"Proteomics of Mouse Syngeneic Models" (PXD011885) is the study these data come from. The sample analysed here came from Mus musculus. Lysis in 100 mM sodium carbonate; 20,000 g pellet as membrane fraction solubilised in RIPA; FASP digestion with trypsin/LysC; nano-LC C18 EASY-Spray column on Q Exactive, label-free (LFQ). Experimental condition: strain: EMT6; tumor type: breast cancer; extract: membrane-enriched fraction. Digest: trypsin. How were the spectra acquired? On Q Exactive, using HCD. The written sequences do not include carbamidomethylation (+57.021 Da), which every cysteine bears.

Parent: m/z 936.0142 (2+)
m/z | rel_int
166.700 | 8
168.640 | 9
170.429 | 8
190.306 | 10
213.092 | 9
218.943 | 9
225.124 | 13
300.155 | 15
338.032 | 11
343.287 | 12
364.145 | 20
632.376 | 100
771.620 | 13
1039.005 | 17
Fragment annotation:
225.124 → b2-H2O
300.155 → b3
632.376 → y5
Sequence: ELGLAEGDIIDIPQLFK - 60%
Measured neutral mass: 1870.014 Da